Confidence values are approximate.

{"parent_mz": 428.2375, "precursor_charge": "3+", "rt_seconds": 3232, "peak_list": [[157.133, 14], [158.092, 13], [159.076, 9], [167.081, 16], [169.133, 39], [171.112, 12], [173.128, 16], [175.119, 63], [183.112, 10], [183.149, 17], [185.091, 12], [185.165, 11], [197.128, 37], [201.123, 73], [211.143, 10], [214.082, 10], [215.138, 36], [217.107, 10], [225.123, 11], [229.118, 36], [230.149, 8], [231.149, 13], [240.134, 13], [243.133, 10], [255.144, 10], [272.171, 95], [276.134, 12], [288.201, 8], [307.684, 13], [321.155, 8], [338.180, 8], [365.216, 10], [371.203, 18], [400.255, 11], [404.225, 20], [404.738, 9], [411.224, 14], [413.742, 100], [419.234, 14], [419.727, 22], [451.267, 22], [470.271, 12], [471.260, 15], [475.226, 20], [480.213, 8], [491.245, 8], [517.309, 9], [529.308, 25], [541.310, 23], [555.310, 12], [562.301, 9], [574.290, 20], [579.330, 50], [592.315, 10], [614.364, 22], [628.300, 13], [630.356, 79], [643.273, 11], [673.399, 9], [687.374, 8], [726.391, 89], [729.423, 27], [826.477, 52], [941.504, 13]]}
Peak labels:
y1	175.119
y2	272.171
y4	529.308
y5	630.356
y6	729.423
y6 2+	365.216
y7	826.477
y7 2+	413.742
y8	941.504
y8 2+	471.260
y10 2+	592.315
b2	229.118
y1-NH3	158.092
y2-NH3	255.144
y7-H2O 2+	404.738
a2	201.123
int PV-CO	169.133
int PV	197.128
int EI-CO	215.138
int EI-H2O	225.123
int TK	230.149
int EI	243.133
int PVTKE	555.310
Leading candidate: VEIDPVTKEPR (almost certain, 99%)
Chemical formula: C56H95N15O19
Calculated mass: 1281.6929 Da
Matched intensity: 54%
Bonds covered: 9 of 10
Protein match: Iron-sulfur cluster-binding protein (SPO2041, Q5LRT3)
Protein positions: 430-440
Protein's organism: Ruegeria pomeroyi
Order not shown by the fragments: K8-E9

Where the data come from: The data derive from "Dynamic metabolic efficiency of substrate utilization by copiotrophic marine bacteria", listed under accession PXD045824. The study's record names Alteromonas macleodii and Ruegeria pomeroyi DSS-3. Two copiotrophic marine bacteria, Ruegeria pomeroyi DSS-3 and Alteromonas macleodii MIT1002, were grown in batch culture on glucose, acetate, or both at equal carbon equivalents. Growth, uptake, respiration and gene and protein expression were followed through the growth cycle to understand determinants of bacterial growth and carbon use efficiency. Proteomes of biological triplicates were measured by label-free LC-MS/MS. Conditions of this sample: strain: DSS-3; material: cells; medium: acetate. The digesting enzyme was trypsin. MS used: Orbitrap Fusion.